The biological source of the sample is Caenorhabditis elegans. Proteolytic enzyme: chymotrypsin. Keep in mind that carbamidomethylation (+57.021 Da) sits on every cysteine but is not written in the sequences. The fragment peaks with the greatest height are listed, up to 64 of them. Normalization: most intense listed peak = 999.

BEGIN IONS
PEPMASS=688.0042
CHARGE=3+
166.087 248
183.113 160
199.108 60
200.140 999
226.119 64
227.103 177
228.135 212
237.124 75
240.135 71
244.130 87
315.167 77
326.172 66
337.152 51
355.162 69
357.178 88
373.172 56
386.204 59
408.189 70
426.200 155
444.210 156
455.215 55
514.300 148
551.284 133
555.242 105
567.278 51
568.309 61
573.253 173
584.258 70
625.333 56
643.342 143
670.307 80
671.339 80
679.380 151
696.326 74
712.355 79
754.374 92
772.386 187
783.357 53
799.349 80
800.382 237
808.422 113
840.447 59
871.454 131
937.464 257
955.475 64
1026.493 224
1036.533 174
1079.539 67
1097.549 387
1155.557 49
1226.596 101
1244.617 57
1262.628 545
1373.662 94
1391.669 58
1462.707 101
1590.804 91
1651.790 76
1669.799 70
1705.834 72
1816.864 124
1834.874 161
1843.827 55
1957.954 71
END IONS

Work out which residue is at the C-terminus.
F, that is, phenylalanine.

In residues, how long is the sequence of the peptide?
Number of residues: 18.

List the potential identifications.
NIEDKAEPEVEEKKDAAF (confident)

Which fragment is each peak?
166.09: y1, 199.11: internal EP-CO, 200.14: a2, 227.10: internal EP, 228.14: b2, 237.12: y2, 244.13: internal DK, 315.17: internal DKA, 326.17: internal PEV, 355.16: internal EDK-H2O, 357.18: b3, 373.17: internal EDK, 386.20: internal KDAA, 444.21: internal EDKA, 455.22: internal EPEV, 551.28: y5, 584.26: internal PEVEE, 643.34: a6, 671.34: b6, 679.38: y6, 712.36: internal PEVEEK, 772.39: a7, 783.36: b7-NH3, 800.38: b7, 808.42: y7, 937.46: y8, 1036.53: y9, 1244.62: y11-H2O, 1262.63: y11, 1373.66: y12-H2O, 1391.67: y12, 1462.71: y13, 1590.80: y14, 1705.83: y15, 1816.86: y16-H2O, 1834.87: y16

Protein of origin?
Protein LSM14 homolog car-1 (car-1, Q9XW17), residues 211 to 228.

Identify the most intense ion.
The identity of the m/z 200.140 peak is a2: the first 2 residues (NI), charge 1+, minus CO.

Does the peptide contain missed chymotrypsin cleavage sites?
There are none.

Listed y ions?
y1, y2, y5, y6, y7, y8, y9, y11, y12, y13, y14, y15 and y16.